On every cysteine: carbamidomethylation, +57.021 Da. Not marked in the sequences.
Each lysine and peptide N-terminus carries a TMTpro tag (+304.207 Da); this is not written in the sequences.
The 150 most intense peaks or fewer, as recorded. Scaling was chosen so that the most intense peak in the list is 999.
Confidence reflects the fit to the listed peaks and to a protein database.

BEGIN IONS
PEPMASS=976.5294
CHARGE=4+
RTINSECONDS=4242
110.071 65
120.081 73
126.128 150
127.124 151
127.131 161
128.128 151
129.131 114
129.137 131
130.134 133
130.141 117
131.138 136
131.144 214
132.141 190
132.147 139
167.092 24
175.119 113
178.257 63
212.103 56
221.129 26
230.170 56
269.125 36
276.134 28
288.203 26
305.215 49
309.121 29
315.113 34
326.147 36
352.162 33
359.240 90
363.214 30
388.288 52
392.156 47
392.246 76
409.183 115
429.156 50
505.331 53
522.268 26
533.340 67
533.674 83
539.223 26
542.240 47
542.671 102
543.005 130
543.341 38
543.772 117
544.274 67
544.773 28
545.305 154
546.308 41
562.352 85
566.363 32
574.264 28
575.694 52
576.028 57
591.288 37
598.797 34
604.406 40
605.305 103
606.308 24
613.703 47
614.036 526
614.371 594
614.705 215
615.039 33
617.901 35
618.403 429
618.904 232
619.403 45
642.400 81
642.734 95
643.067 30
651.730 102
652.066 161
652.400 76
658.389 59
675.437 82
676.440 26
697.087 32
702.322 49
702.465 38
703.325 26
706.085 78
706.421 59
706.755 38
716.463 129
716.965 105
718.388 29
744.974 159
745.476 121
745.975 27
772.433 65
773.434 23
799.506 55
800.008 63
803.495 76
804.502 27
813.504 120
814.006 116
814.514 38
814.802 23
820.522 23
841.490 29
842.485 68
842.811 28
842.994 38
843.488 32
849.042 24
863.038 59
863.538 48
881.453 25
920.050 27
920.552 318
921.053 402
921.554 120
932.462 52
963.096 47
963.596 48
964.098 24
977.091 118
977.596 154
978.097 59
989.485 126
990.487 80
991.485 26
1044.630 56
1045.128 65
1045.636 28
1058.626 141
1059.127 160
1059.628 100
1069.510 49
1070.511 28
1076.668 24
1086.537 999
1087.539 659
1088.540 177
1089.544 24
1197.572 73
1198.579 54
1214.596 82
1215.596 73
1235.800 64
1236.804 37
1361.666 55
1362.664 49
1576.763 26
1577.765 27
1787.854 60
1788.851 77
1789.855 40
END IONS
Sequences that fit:
- SIGIQKPVGHVDIYPNGGTFQPGCNIGEAIR, high
Calculated monoisotopic mass: 3902.0758 Da | Mass error: +3.2 ppm | Intensity explained: 85% | Bond coverage: 25 of 30 | Protein: Lipoprotein lipase (Lpl, P11152) | Residues: 220-250 | Neutral mass: 3902.088 Da | Residues whose order the peaks leave open: P7-V8, P15-N16, G17-T19, G27-E28
Fragment assignments: y1 = 175.119 | y2 = 288.203 | y3 = 359.240 | y5 = 545.305 | y6 = 658.389 | y7 = 772.433 | y8 = 932.462 | y9 = 989.485 | y10 = 1086.537 | y10++ = 543.772 | y11 = 1214.596 | y12 = 1361.666 | y15 = 1576.763 | y17 = 1787.854 | b1 = 392.246 | b2 = 505.331 | b3 = 562.352 | b4 = 675.437 | b5 = 803.495 | b6 = 1235.800 | b6++ = 618.403 | b8++ = 716.463 | b9++ = 744.974 | b10++ = 813.504 | b10+++ = 542.671 | b11++ = 863.038 | b11+++ = 575.694 | b12++ = 920.552 | b12+++ = 614.036 | b13+++ = 651.730 | b14++ = 1058.626 | b14+++ = 706.085 | y10-NH3 = 1069.510 | y11-NH3 = 1197.572 | y11-H2O++ = 598.797 | internal PN = 212.103 | internal PNG = 269.125 | internal FQ = 276.134 | internal PGC = 315.113 | internal PNGG = 326.147 | internal HVD = 352.162 | internal GHVD = 409.183 | internal PGCN = 429.156 | internal PGCNI = 542.240 | internal PNGGTF = 574.264 | internal PVGHVD = 605.305 | immonium H = 110.071 | immonium F = 120.081 | whole tag = 305.215 | reporter = 126.128 | reporter = 127.124 | reporter = 127.131 | reporter = 128.128 | reporter = 129.131 | reporter = 129.137 | reporter = 130.134 | reporter = 130.141 | reporter = 131.138 | reporter = 131.144 | reporter = 132.141 | reporter = 132.147 | b10+++ iso1 = 543.005 | b10+++ iso2 = 543.341 | y10++ iso1 = 544.274 | y10++ iso2 = 544.773 | y5 iso1 = 546.308 | b11+++ iso1 = 576.028 | internal PVGHVD iso1 = 606.308 | b12+++ iso1 = 614.371 | b12+++ iso2 = 614.705 | b12+++ iso3 = 615.039 | b6++ iso1 = 618.904 | b6++ iso2 = 619.403 | b13+++ iso1 = 652.066 | b13+++ iso2 = 652.400 | b4 iso1 = 676.440 | b14+++ iso1 = 706.421 | b14+++ iso2 = 706.755 | b8++ iso1 = 716.965 | b9++ iso1 = 745.476 | b9++ iso2 = 745.975 | y7 iso1 = 773.434 | b5 iso1 = 804.502 | b10++ iso1 = 814.006 | b10++ iso2 = 814.514 | b11++ iso1 = 863.538 | b12++ iso1 = 921.053 | b12++ iso2 = 921.554 | y9 iso1 = 990.487 | y9 iso2 = 991.485 | b14++ iso1 = 1059.127 | b14++ iso2 = 1059.628 | y10-NH3 iso1 = 1070.511 | y10 iso1 = 1087.539 | y10 iso2 = 1088.540 | y10 iso3 = 1089.544 | y11-NH3 iso1 = 1198.579 | y11 iso1 = 1215.596 | b6 iso1 = 1236.804 | y12 iso1 = 1362.664 | y15 iso1 = 1577.765 | y17 iso1 = 1788.851 | y17 iso2 = 1789.855

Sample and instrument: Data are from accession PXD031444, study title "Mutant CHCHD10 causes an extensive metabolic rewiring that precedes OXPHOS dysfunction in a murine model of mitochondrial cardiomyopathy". Species: Mus musculus. Recorded for this sample: material: heart. For digestion, trypsin was used. MS instrument: Orbitrap Fusion Lumos | fragmentation: HCD.